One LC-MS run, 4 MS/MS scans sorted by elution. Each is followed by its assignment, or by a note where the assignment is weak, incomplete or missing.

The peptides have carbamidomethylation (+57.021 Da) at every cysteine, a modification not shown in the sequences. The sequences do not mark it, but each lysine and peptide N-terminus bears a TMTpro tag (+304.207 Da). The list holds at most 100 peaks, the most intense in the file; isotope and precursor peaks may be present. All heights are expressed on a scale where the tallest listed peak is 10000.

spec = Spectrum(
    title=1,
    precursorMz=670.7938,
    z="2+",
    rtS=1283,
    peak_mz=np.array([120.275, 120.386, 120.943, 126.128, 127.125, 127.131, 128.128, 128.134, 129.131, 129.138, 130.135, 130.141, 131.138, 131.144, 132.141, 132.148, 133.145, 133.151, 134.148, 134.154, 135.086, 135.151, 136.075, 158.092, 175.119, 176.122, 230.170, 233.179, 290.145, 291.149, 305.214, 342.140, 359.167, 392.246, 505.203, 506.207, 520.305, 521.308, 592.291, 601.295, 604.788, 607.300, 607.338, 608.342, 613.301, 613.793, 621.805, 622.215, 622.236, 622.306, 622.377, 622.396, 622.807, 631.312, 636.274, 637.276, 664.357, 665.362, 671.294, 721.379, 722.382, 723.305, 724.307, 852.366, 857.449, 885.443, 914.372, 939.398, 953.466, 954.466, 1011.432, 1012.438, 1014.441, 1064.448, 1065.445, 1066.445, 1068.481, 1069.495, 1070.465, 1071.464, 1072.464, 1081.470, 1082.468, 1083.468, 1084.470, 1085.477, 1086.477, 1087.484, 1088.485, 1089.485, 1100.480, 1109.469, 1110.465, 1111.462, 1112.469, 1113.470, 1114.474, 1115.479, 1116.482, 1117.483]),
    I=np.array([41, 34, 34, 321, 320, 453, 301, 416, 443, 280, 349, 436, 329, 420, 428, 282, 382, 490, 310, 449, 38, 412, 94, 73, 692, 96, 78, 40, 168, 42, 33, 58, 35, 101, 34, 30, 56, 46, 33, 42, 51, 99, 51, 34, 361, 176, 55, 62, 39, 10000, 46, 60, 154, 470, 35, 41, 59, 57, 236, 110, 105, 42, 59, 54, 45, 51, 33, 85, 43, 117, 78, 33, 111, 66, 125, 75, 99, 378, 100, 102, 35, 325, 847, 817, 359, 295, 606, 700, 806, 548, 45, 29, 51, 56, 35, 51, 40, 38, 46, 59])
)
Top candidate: SQSGGYS[+79.9663]DR (confidence 0.60); alternatively SQSGGY[+79.9663]SDR (confidence 0.25)
Localization is not certain.
Source protein: Cold-inducible RNA-binding protein (CIRBP, Q14011)
Precursor neutral mass: 1339.573 Da
Ions assigned (best match):
* 126.128 = reporter
* 127.125 = reporter
* 127.131 = reporter
* 128.128 = reporter
* 128.134 = reporter
* 129.131 = reporter
* 129.138 = reporter
* 130.135 = reporter
* 130.141 = reporter
* 131.138 = reporter
* 131.144 = reporter
* 132.141 = reporter
* 132.148 = reporter
* 133.145 = reporter
* 133.151 = reporter
* 134.148 = reporter
* 134.154 = reporter
* 135.151 = reporter
* 136.075 = imm(Y)
* 158.092 = y1-NH3
* 175.119 = y1
* 176.122 = y1+i
* 290.145 = y2
* 291.149 = y2+i
* 305.214 = tag ion
* 359.167 = y3-H3PO4
* 392.246 = b1
* 520.305 = b2
* 607.338 = b3
* 608.342 = b3+i
* 621.805 = parent-H3PO4²⁺
* 636.274 = y6-H3PO4
* 664.357 = b4
* 721.379 = b5
* 723.305 = y7-H3PO4
* 953.466 = b7-H3PO4
* 1068.481 = b8-H3PO4

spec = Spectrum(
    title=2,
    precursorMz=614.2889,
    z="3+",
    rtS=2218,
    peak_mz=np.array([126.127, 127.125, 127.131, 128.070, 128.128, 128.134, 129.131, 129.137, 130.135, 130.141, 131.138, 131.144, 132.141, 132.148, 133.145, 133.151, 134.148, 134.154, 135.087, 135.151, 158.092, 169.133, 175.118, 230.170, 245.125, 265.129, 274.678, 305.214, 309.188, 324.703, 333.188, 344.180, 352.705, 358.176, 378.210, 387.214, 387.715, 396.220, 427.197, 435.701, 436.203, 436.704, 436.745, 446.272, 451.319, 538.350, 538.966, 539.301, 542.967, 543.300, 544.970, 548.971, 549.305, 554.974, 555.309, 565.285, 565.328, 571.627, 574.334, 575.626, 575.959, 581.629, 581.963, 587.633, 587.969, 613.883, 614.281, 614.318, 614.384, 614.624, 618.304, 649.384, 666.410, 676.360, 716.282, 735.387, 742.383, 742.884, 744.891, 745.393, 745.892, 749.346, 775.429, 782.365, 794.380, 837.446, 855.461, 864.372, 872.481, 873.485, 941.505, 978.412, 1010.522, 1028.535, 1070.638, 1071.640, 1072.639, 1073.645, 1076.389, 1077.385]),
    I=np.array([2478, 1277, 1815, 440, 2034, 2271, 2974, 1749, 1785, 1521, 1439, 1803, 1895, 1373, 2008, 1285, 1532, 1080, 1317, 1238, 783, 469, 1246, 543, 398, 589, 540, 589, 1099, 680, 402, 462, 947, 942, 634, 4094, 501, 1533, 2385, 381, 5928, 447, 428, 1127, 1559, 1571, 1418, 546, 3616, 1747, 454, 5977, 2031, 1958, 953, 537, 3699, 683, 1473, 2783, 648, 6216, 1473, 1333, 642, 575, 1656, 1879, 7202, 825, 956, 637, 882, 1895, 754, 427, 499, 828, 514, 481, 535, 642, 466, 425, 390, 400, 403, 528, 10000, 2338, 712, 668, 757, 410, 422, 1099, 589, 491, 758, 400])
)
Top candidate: SRS[+79.9663]SS[+79.9663]PVTELASR (confidence 0.75); alternatively S[+79.9663]RSSS[+79.9663]PVTELASR (confidence 0.25)
Localization is not certain.
Source protein: Serine/arginine repetitive matrix protein 2 (SRRM2, Q9UQ35)
Precursor neutral mass: 1839.845 Da
Ions assigned (best match):
* 126.127 = reporter
* 127.125 = reporter
* 127.131 = reporter
* 128.128 = reporter
* 128.134 = reporter
* 129.131 = reporter
* 129.137 = reporter
* 130.135 = reporter
* 130.141 = reporter
* 131.138 = reporter
* 131.144 = reporter
* 132.141 = reporter
* 132.148 = reporter
* 133.145 = reporter
* 133.151 = reporter
* 134.148 = reporter
* 134.154 = reporter
* 135.151 = reporter
* 158.092 = y1-NH3
* 175.118 = y1
* 245.125 = y2-NH3
* 274.678 = b2²⁺
* 305.214 = tag ion
* 309.188 = b3-H3PO4²⁺
* 333.188 = y3
* 344.180 = internal TEL
* 352.705 = b4-H3PO4²⁺
* 358.176 = b3²⁺
* 436.203 = b5-H3PO4²⁺
* 436.704 = b5-H3PO4²⁺+i
* 436.745 = y8²⁺
* 446.272 = y4
* 581.629 = parent-H3PO4³⁺
* 581.963 = parent-H3PO4³⁺+i
* 676.360 = y6
* 775.429 = y7
* 855.461 = y8-NH3
* 872.481 = y8
* 873.485 = y8+i
* 941.505 = y9-H3PO4
* 1028.535 = y10-H3PO4

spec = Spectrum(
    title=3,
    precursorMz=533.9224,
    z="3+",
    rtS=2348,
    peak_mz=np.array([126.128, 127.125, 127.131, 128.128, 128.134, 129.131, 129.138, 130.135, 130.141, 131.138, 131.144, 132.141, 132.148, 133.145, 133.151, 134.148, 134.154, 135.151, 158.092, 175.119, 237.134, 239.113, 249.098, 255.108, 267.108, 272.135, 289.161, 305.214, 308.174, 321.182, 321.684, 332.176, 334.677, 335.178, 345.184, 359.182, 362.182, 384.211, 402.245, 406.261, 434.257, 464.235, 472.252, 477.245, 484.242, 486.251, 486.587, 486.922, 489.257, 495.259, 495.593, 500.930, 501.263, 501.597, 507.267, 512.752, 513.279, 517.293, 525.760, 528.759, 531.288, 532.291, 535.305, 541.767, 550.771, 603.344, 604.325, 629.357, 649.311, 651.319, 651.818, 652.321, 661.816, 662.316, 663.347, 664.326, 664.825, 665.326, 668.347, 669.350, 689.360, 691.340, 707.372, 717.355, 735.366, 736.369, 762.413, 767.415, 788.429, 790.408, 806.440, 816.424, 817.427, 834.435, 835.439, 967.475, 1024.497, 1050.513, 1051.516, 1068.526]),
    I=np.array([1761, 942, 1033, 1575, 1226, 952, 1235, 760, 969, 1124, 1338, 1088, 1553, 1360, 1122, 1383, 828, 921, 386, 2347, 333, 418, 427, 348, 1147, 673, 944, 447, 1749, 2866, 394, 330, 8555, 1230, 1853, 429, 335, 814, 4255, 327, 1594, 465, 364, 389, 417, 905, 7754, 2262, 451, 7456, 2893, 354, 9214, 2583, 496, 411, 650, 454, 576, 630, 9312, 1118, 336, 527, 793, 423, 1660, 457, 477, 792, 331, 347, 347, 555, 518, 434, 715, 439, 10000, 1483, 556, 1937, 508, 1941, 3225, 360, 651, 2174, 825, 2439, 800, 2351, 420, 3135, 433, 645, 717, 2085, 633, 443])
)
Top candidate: ETS[+79.9663]MVHELNR (confidence 0.95)
Mods: phosphorylation on S3
Elemental formula: C57[13C]7H108N17[15N]2O24PS
Monoisotopic mass: 1598.7448 Da
Bonds covered: 7 of 9
Source protein: Protein transport protein Sec61 subunit alpha isoform 1 (SEC61A1, P61619)
Precursor neutral mass: 1598.745 Da
Order not shown by the fragments: T2-M4
Ions assigned:
* 126.128 = reporter
* 127.125 = reporter
* 127.131 = reporter
* 128.128 = reporter
* 128.134 = reporter
* 129.131 = reporter
* 129.138 = reporter
* 130.135 = reporter
* 130.141 = reporter
* 131.138 = reporter
* 131.144 = reporter
* 132.141 = reporter
* 132.148 = reporter
* 133.145 = reporter
* 133.151 = reporter
* 134.148 = reporter
* 134.154 = reporter
* 135.151 = reporter
* 158.092 = y1-NH3
* 175.119 = y1
* 237.134 = internal VH
* 239.113 = internal HE-CO
* 249.098 = internal HE-H2O
* 267.108 = internal HE
* 272.135 = y2-NH3
* 289.161 = y2
* 305.214 = tag ion
* 334.677 = y5²⁺
* 335.178 = y5²⁺+i
* 384.211 = y6²⁺
* 402.245 = y3
* 406.261 = a1
* 434.257 = b1
* 484.242 = y8-H3PO4²⁺
* 486.251 = b6-H3PO4²⁺
* 501.263 = parent-H3PO4³⁺
* 501.597 = parent-H3PO4³⁺+i
* 513.279 = y4-H2O
* 517.293 = b2-H2O
* 531.288 = y4
* 532.291 = y4+i
* 550.771 = b7-H3PO4²⁺
* 604.325 = b3-H3PO4
* 651.319 = y5-NH3
* 652.321 = y5-NH3+i
* 668.347 = y5
* 669.350 = y5+i
* 735.366 = b4-H3PO4
* 736.369 = b4-H3PO4+i
* 767.415 = y6
* 834.435 = b5-H3PO4
* 835.439 = b5-H3PO4+i
* 967.475 = y8-H3PO4
* 1068.526 = y9-H3PO4

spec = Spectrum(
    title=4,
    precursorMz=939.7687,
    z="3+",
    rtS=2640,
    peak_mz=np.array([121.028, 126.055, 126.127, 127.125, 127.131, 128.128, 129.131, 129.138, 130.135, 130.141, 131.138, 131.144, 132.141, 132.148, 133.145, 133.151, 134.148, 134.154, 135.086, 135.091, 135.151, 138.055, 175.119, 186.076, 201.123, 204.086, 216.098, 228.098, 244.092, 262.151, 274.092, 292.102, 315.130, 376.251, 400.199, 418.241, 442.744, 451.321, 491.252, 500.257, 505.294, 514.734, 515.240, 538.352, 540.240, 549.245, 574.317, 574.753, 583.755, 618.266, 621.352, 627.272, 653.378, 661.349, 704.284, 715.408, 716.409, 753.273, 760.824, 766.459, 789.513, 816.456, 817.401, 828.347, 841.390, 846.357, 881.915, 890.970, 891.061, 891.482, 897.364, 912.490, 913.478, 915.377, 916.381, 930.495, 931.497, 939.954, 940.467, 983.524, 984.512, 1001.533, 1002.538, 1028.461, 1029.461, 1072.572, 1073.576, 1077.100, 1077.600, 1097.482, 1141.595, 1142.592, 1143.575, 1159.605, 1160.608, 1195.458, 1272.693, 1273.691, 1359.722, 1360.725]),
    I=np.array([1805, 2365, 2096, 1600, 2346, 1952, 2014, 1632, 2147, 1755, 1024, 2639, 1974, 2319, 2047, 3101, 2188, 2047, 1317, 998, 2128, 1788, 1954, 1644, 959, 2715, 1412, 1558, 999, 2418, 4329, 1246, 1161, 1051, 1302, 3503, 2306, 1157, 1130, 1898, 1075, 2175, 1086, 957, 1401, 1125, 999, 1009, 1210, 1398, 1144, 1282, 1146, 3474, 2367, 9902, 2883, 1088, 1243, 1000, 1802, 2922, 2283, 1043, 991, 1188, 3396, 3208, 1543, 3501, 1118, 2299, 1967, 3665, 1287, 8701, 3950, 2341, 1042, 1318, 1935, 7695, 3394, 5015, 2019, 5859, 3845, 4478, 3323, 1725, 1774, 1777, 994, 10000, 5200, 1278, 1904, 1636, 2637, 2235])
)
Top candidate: AES[+79.9663]SSS[+79.9663]ISSSASLSAANTPTVGVSR (confidence 0.70); alternatively AESS[+79.9663]SS[+79.9663]ISSSASLSAANTPTVGVSR (confidence 0.10); alternatively AES[+79.9663]SS[+79.9663]SISSSASLSAANTPTVGVSR (confidence 0.10)
Localization is not certain.
Source protein: F-BAR domain only protein 2 (FCHO2, Q0JRZ9)
Precursor neutral mass: 2816.284 Da
Ions assigned (best match):
* 126.127 = reporter
* 127.125 = reporter
* 127.131 = reporter
* 128.128 = reporter
* 129.131 = reporter
* 129.138 = reporter
* 130.135 = reporter
* 130.141 = reporter
* 131.138 = reporter
* 131.144 = reporter
* 132.141 = reporter
* 132.148 = reporter
* 133.145 = reporter
* 133.151 = reporter
* 134.148 = reporter
* 134.154 = reporter
* 135.151 = reporter
* 175.119 = y1
* 201.123 = internal IS
* 216.098 = internal NT
* 262.151 = y2
* 376.251 = b1
* 418.241 = y4
* 505.294 = b2
* 574.317 = b3-H3PO4
* 661.349 = b4-H3PO4
* 715.408 = y7
* 716.409 = y7+i
* 816.456 = y8
* 828.347 = b5-H2O
* 846.357 = b5
* 912.490 = y9-H2O
* 913.478 = y9-NH3
* 915.377 = b6-H3PO4
* 916.381 = b6-H3PO4+i
* 930.495 = y9
* 931.497 = y9+i
* 983.524 = y10-H2O
* 984.512 = y10-NH3
* 1001.533 = y10
* 1002.538 = y10+i
* 1028.461 = b7-H3PO4
* 1029.461 = b7-H3PO4+i
* 1072.572 = y11
* 1073.576 = y11+i
* 1141.595 = y12-H2O
* 1142.592 = y12-H2O+i
* 1159.605 = y12
* 1160.608 = y12+i
* 1195.458 = b8-H2O
* 1272.693 = y13
* 1273.691 = y13+i
* 1359.722 = y14
* 1360.725 = y14+i

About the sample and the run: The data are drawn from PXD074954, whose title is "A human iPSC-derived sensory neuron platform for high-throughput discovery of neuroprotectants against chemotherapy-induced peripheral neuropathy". The sample was prepared from Homo sapiens. Conditions of this sample: run type: fraction series; extract: Fe-NTA phosphopeptide enrichment; fraction: 7. Digested with trypsin. The peptide ions were fragmented by HCD; the mass spectrometer was Orbitrap Ascend.